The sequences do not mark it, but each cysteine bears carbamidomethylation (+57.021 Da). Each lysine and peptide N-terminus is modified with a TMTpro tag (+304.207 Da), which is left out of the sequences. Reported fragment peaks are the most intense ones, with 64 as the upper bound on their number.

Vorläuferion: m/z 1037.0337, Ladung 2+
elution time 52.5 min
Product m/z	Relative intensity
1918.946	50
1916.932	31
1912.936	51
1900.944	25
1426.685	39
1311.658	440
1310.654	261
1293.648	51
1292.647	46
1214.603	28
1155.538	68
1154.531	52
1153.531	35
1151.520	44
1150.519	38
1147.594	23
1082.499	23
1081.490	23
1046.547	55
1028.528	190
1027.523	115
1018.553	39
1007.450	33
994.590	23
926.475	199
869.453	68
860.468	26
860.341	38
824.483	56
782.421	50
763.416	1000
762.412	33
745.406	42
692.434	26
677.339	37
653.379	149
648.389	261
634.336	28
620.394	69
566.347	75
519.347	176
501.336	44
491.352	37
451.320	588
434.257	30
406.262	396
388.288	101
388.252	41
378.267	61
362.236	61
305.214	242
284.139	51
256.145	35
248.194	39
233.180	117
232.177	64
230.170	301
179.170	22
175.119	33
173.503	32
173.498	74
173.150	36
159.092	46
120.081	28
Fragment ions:
451.320 → y1
566.347 → y2
653.379 → y3
782.421 → y4
869.453 → y5
926.475 → y6
1027.523 → y7
1310.654 → y9
406.262 → b1
519.347 → b2
648.389 → b3
763.416 → b4
860.468 → b5
1046.547 → b6
1147.594 → b7
1292.647 → y9-H2O
501.336 → b2-H2O
745.406 → b4-H2O
378.267 → a1
491.352 → a2
620.394 → a3
1018.553 → a6
1028.528 → p-NH3(2+)
256.145 → int(PW-CO)
284.139 → int(PW)
159.092 → imm W
305.214 → tag ion
1293.648 → y9-H2O iso1
Plausible peptides:
  TLEDPWTGSESDK (prob. 99%)
Modifications: only the fixed ones | Molecular formula: C78[13C]14H143N17[15N]4O32 | Calculated monoisotopic mass: 2072.0559 Da | Precursor error: -1.5 ppm | Matched intensity: 67% | Bond coverage: 12 of 12 | From protein: DnaJ homolog subfamily C member 16 (Dnajc16, Q5FVM7) | Neutral mass: 2072.053 Da

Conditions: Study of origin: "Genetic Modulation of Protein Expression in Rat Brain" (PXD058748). The sample originates from Rattus norvegicus. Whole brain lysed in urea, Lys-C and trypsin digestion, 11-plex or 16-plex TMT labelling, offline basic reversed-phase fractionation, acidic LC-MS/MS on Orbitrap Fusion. Sample conditions: material: whole brain. The protein sample was treated with trypsin for digestion. Tandem mass spectra were obtained on Orbitrap Fusion by means of HCD fragmentation.